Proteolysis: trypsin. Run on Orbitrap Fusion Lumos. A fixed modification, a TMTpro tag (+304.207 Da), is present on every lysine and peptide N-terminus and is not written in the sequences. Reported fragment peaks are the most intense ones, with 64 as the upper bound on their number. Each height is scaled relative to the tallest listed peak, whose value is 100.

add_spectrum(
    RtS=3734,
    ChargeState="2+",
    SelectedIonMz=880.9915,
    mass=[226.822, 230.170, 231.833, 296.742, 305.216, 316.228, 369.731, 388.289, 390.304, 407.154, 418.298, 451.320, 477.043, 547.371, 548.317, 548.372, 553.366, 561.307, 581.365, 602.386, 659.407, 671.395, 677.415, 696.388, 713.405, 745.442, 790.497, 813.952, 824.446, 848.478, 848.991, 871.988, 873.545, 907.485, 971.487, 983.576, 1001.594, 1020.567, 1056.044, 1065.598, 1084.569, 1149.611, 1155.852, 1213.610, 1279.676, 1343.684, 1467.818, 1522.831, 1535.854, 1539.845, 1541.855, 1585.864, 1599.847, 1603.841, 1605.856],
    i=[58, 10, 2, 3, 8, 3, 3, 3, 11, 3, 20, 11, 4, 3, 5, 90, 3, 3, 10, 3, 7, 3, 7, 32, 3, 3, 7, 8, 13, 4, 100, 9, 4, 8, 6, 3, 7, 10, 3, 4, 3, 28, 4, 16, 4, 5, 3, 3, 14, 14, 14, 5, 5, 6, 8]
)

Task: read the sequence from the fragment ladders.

A precursor at m/z 880.9915 with charge 2+ means a neutral mass of 1759.968 Da.

y series, C-terminal residue first, counted from water plus a proton (19.018):
y1 451.320: +432.302 = K(+304.21)
y2 548.372: +97.052 = P
y3 677.415: +129.043 = E
y4 790.497: +113.082 = L/I
y6 1065.598: +275.101 = a gap (could be M(+15.99) + Q, in either order)
y8 1343.684: +278.086 = a gap (could be D + Y, or M + M(+15.99), in either order)
Intact peptide (MH+) less the final y ion: 417.29 = L/I with the terminal +304.21

Beginning at a proton (1.007), read the b ions from the N-terminus:
b1 418.298: +417.291 = L/I with the terminal +304.21
b2 581.365: +163.067 = Y
b3 696.388: +115.023 = D
b4 824.446: +128.058 = Q
b5 971.487: +147.041 = M(+15.99)
b6 1084.569: +113.082 = L/I
b7 1213.610: +129.041 = E
Taking water and the last b ion from MH+ leaves 529.36 = a gap (could be K(+304.21) + P, in either order)

So the match is LYDQM(ox)LEPK, and its mass works out to 1759.968 Da. Telling L from I takes more than these masses.

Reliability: near certain, 99%
Peaks accounted for:
mz,ion
305.22,cleaved tag
390.30,a1
407.15,YDQ internal
418.30,b1
451.32,y1
548.37,y2
553.37,a2
581.37,b2
659.41,y3-H2O
677.42,y3
696.39,b3
790.50,y4
824.45,b4
848.99,precursor-CH4SO^2
871.99,precursor-H2O^2
907.49,b5-CH4SO
971.49,b5
1001.59,y6-CH4SO
1020.57,b6-CH4SO
1065.60,y6
1084.57,b6
1149.61,b7-CH4SO
1213.61,b7
1343.68,y8